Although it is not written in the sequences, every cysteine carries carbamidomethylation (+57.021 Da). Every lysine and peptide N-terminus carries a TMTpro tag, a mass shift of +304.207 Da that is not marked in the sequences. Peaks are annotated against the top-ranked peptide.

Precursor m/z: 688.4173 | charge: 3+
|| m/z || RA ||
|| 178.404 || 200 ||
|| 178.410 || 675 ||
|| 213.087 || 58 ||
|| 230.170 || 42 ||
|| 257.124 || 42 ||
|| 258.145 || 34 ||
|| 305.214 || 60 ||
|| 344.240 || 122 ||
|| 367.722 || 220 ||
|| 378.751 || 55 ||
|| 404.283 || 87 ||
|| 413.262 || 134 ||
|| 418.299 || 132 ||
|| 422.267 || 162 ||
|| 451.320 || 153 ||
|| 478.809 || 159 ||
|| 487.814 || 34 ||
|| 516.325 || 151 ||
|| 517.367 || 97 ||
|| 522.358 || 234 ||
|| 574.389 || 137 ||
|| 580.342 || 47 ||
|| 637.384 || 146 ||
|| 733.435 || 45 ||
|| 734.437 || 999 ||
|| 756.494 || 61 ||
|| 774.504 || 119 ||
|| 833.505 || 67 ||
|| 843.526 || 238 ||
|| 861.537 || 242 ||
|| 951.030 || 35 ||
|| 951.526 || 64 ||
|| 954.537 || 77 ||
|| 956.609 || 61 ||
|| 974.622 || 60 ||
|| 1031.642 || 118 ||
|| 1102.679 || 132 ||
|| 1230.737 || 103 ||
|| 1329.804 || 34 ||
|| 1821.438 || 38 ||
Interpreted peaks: y4 (734.437), b6 (861.537), b6-H2O (843.526), y2 (522.358), y4^2 (367.722), y1 (451.320), y3 (637.384), b3 (574.389), b1 (418.299), b9 (1102.679), b5 (774.504), b8 (1031.642), b10 (1230.737), b2 (517.367), y5 (833.505), b7-H2O (956.609), b5-H2O (756.494), b7 (974.622), intact tag (305.214), internal PD (213.087), internal GAQ (257.124), b11 (1329.804), internal GLS (258.145)
Ranked matches:
#1 IVGLSSLGAQVPDAK 0.99
Modifications: only the fixed ones
Precursor error: +0.8 ppm
Share of listed intensity explained: 63%
Bond coverage: 13 of 14
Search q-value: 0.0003
Source protein: Dolichyl-diphosphooligosaccharide--protein glycosyltransferase subunit 2 (RPN2, P04844)
Measured neutral mass: 2062.230 Da
Peptide ends: one end was not made by the enzyme
Stretches of unproven order: L4-S5

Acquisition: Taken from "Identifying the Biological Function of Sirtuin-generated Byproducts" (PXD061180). organism=Homo sapiens. Sample conditions: strain: HCT116; material: cell lysate; extract: soluble fraction after 48-58 °C heat gradient; multiplexed treatments: water control, O-acetyl-ADP-ribose, ADP-ribose, nicotinamide, NAD, AMP (1 mM each). The proteins were cleaved with trypsin. Fragmentation was carried out by HCD, with Orbitrap Fusion Lumos as the instrument.